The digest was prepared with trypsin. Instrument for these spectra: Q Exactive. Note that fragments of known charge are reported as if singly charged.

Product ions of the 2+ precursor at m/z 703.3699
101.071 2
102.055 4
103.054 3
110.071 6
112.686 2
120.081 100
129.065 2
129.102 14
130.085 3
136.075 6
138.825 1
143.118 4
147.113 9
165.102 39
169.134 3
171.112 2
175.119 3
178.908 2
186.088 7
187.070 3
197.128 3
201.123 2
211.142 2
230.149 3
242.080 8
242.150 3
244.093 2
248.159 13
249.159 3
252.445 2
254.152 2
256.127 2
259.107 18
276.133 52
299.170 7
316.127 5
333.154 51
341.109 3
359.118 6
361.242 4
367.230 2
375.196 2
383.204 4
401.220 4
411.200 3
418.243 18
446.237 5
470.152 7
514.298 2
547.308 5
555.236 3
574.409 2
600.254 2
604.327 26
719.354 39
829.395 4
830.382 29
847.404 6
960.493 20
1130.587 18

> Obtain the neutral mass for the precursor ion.
Evaluating 2 × (m/z − 1.00728) gives 1404.725 Da.

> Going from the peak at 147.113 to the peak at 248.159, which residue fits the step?
gap=101.046; residue=threonine (T); residue mass=101.048

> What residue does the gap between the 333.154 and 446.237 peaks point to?
The interval measures 113.083 and matches leucine or isoleucine (L/I), residue mass 113.084.

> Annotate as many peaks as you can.
101.071 -> Imm-Q, 102.055 -> Imm-E, 120.081 -> Imm-F, 129.102 -> y1-H2O, 130.085 -> y1-NH3, 143.118 -> internal GI-CO, 147.113 -> y1, 171.112 -> internal GI, 186.088 -> internal QG, 187.070 -> internal GE, 230.149 -> y2-H2O, 242.150 -> internal IQ, 244.093 -> internal QN[Deamidated], 248.159 -> y2, 259.107 -> b2-NH3, 276.133 -> b2, 299.170 -> internal QGI, 316.127 -> b3-NH3, 333.154 -> b3, 359.118 -> internal N[Deamidated]GGE, 361.242 -> y3, 418.243 -> a4, 446.237 -> b4, 547.308 -> y5, 604.327 -> y6, 719.354 -> y7, 829.395 -> y8-H2O, 830.382 -> y8-NH3, 847.404 -> y8, 960.493 -> y9, 1130.587 -> y11

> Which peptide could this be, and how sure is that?
1) FQGIIQN[Deamidated]GGEITK (confidence 99%)

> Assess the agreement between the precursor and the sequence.
We calculate m/z 703.3697, so the error is +0.3 ppm.

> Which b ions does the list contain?
b2, b3 and b4.